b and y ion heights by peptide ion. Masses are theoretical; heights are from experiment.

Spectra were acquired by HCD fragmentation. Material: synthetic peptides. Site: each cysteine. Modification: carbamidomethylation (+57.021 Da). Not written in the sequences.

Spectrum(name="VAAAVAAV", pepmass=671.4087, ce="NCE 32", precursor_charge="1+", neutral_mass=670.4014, mzs=[118.086, 171.113, 189.123, 242.150, 260.160, 313.187, 359.229, 412.255, 483.293, 554.330], intensities=[2, 13, 6, 54, 3, 100, 3, 30, 21, 5], ion=["y1", "b2", "y2", "b3", "y3", "b4", "y4", "b5", "b6", "b7"])

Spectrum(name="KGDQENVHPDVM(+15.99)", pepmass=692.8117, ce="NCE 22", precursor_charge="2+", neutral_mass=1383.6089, mzs=[166.053, 186.124, 265.122, 301.151, 380.149, 454.715, 477.201, 558.252, 560.755, 610.289, 614.260, 628.764, 672.295, 713.329, 771.363, 827.372, 908.422, 1084.473, 1120.502, 1199.500, 1219.570, 1256.521], intensities=[4, 2, 15, 10, 1, 2, 100, 3, 26, 79, 16, 3, 2, 2, 14, 3, 69, 4, 7, 1, 1, 6], ion=["y1", "b2", "y2", "b3", "y3", "b8^2", "y4", "b5", "b10^2", "b11^2", "y5", "y11^2", "b6", "y6", "b7", "y7", "b8", "y9", "b10", "y10", "b11", "y11"])

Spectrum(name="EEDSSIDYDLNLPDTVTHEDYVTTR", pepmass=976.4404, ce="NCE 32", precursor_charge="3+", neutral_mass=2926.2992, mzs=[175.119, 259.092, 276.167, 374.119, 377.214, 461.151, 476.283, 510.741, 548.183, 561.265, 639.346, 661.323, 718.836, 754.373, 767.363, 823.905, 880.926, 883.416, 937.468, 994.982, 1020.474, 1076.513, 1121.522, 1134.027, 1190.569, 1220.591, 1277.601, 1321.638, 1436.665, 1533.718, 1646.802, 1760.845], intensities=[15, 15, 4, 10, 11, 3, 4, 7, 6, 6, 39, 13, 3, 16, 88, 23, 15, 22, 12, 10, 32, 9, 49, 11, 4, 11, 4, 15, 9, 100, 8, 7], ion=["y1", "b2", "y2", "b3", "y3", "b4", "y4", "y8^2", "b5", "y9^2", "y5", "y11^2", "y12^2", "y6", "y13^2", "y14^2", "y15^2", "y7", "y16^2", "y17^2", "y8", "y18^2", "y9", "y19^2", "y20^2", "y10", "y22^2", "y11", "y12", "y13", "y14", "y15"])

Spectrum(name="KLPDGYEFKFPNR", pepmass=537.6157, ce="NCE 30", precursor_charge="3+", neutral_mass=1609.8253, mzs=[175.119, 242.186, 331.193, 386.215, 404.727, 533.283, 579.291, 613.316, 636.804, 661.378, 674.351, 685.330, 741.872, 803.393, 808.446, 937.489, 950.462, 1157.574, 1272.601], intensities=[2, 7, 2, 13, 2, 15, 12, 1, 5, 6, 3, 100, 10, 2, 6, 3, 2, 2, 2], ion=["y1", "b2", "y5^2", "y3", "y6^2", "y4", "y9^2", "b10^2", "y10^2", "y5", "b6", "y11^2", "y12^2", "b7", "y6", "y7", "b8", "y9", "y10"])

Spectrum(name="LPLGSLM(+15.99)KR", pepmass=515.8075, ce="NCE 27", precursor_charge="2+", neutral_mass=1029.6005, mzs=[175.119, 211.144, 324.228, 354.197, 381.250, 410.739, 459.266, 563.333, 650.365, 707.387, 820.471, 917.524], intensities=[4, 15, 4, 1, 1, 9, 100, 2, 2, 17, 16, 4], ion=["y1", "b2", "b3", "y6^2", "b4", "y7^2", "y8^2", "y4", "y5", "y6", "y7", "y8"])

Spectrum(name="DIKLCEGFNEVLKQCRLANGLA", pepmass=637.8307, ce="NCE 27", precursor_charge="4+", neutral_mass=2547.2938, mzs=[203.139, 229.118, 357.213, 380.189, 408.700, 470.297, 603.777, 630.328, 653.311, 664.333, 671.885, 693.675, 709.853, 725.706, 736.406, 763.721, 774.068, 782.728, 793.428, 811.763, 816.392, 820.423, 895.473, 963.460, 995.995, 1040.009, 1206.546], intensities=[7, 13, 4, 4, 4, 7, 17, 7, 11, 9, 6, 4, 6, 4, 13, 11, 15, 100, 19, 26, 9, 30, 4, 6, 17, 11, 6], ion=["y2", "b2", "b3", "b6^2", "b7^2", "b4", "b10^2", "b5", "b11^2", "b16^3", "y12^2", "y18^3", "b12^2", "b18^3", "y13^2", "b19^3", "y20^3", "b20^3", "y14^2", "y21^3", "b7", "b21^3", "y16^2", "b8", "b16^2", "y18^2", "b10"])

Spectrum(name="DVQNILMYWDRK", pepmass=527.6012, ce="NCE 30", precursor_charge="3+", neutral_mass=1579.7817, mzs=[147.113, 152.111, 215.103, 303.214, 343.161, 384.195, 418.241, 449.716, 457.204, 506.258, 562.800, 570.288, 604.320, 619.821, 683.372, 683.850, 767.383, 898.424, 1011.508, 1124.592, 1238.635], intensities=[3, 3, 40, 30, 8, 13, 14, 19, 6, 36, 19, 8, 43, 54, 3, 100, 70, 71, 59, 14, 3], ion=["y1", "y2^2", "b2", "y2", "b3", "y5^2", "y3", "y6^2", "b4", "y7^2", "y8^2", "b5", "y4", "y9^2", "b6", "y10^2", "y5", "y6", "y7", "y8", "y9"])

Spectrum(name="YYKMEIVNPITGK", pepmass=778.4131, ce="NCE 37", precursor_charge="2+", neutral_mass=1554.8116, mzs=[147.113, 204.134, 305.182, 327.134, 418.266, 515.319, 586.269, 629.362, 728.430, 828.396, 841.514, 970.557, 1041.507, 1101.597, 1229.692], intensities=[22, 32, 76, 9, 6, 100, 22, 32, 22, 9, 14, 22, 10, 24, 8], ion=["y1", "y2", "y3", "b2", "y4", "y5", "b4", "y6", "y7", "b6", "y8", "y9", "b8", "y10", "y11"])

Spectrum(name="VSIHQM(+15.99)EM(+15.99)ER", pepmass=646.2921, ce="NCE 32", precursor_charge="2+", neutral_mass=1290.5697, mzs=[175.119, 187.108, 304.162, 428.170, 437.251, 451.197, 496.700, 553.242, 580.240, 596.758, 712.345, 841.387, 855.333, 988.423, 992.392, 1105.476, 1117.465], intensities=[17, 14, 5, 2, 34, 10, 100, 28, 10, 41, 2, 3, 44, 2, 23, 3, 2], ion=["y1", "b2", "y2", "y6^2", "b4", "y3", "y7^2", "y8^2", "y4", "y9^2", "b6", "b7", "y6", "b8", "y7", "y8", "b9"])

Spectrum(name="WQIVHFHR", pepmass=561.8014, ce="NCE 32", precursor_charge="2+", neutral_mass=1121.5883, mzs=[175.119, 298.656, 312.178, 315.145, 348.190, 404.732, 428.229, 459.246, 468.762, 527.298, 596.305, 664.357, 695.374, 808.458, 811.425, 936.516, 948.484], intensities=[33, 14, 18, 64, 7, 10, 17, 32, 7, 2, 61, 3, 71, 100, 3, 19, 4], ion=["y1", "y4^2", "y2", "b2", "y5^2", "y6^2", "b3", "y3", "y7^2", "b4", "y4", "b5", "y5", "y6", "b6", "y7", "b7"])

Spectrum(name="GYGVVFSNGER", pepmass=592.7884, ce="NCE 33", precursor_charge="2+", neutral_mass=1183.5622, mzs=[175.119, 221.092, 278.114, 304.162, 361.183, 377.182, 475.226, 476.250, 562.258, 709.326, 808.395, 907.463, 964.485], intensities=[10, 24, 45, 1, 3, 13, 6, 2, 27, 78, 100, 7, 30], ion=["y1", "b2", "b3", "y2", "y3", "b4", "y4", "b5", "y5", "y6", "y7", "y8", "y9"])

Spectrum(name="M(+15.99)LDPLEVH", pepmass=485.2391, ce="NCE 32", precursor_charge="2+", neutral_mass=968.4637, mzs=[156.077, 255.145, 261.127, 297.666, 376.154, 384.188, 497.272, 594.325, 709.352, 715.333, 822.436], intensities=[100, 54, 46, 18, 33, 20, 12, 91, 29, 2, 5], ion=["y1", "y2", "b2", "y5^2", "b3", "y3", "y4", "y5", "y6", "b6", "y7"])